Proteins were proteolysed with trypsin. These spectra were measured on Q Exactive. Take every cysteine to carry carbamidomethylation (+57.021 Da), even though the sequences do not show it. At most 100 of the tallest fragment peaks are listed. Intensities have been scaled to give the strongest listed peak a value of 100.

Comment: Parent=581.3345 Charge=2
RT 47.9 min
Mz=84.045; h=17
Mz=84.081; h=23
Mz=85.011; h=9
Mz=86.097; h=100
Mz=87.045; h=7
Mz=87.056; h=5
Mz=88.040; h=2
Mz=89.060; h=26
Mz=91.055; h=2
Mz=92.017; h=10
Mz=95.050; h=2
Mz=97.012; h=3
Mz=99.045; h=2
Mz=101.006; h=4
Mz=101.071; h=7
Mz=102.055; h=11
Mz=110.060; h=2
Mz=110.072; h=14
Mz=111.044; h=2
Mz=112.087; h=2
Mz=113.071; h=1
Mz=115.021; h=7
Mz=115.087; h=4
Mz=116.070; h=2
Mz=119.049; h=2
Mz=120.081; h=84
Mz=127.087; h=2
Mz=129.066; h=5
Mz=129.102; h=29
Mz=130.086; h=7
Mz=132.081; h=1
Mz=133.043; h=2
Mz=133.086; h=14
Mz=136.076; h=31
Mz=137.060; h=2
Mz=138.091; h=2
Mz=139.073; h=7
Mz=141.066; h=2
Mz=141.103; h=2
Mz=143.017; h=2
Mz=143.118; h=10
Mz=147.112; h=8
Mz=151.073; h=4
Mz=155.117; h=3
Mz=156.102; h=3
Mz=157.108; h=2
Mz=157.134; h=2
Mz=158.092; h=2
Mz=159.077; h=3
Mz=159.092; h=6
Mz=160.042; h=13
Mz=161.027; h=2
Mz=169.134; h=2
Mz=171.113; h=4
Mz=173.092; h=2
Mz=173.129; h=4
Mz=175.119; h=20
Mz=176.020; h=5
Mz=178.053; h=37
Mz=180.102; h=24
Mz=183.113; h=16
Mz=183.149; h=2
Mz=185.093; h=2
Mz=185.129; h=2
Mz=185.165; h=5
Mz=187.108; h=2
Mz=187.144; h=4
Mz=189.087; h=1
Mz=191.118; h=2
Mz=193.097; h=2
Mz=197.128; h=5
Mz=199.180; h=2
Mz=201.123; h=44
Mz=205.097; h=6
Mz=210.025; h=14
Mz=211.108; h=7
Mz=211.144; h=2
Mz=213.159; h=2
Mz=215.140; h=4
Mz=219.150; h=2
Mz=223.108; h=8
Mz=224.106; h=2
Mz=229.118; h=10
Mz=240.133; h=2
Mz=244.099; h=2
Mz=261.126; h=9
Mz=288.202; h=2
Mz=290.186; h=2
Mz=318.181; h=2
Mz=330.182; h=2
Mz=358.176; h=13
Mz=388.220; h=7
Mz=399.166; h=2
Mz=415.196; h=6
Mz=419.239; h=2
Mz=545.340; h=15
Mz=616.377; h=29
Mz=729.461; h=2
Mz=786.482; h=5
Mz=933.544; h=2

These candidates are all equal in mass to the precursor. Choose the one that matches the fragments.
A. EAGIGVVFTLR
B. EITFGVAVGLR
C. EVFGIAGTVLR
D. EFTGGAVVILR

The answer is C.

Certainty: high
Ions assigned:
86.097 → imm(L/I)
120.081 → imm(F)
201.123 → a2
616.377 → y6
175.119 → y1
84.045 → imm(E-18)
545.340 → y5
358.176 → b3-18
102.055 → a1
229.118 → b2
143.118 → internal-GI-28
101.071 → internal-AG-28
211.108 → b2-18
205.097 → internal-FG
415.196 → b4-18
185.165 → internal-VL-28
786.482 → y8
129.066 → internal-AG
171.113 → internal-GI
159.077 → internal-GT
158.092 → y1-17
185.129 → internal-IA
729.461 → y7
157.134 → internal-IA-28
933.544 → y9
157.108 → y1-18
318.181 → internal-FGI
288.202 → y2
141.066 → internal-GT-18
112.087 → imm(R-17)
213.159 → internal-VL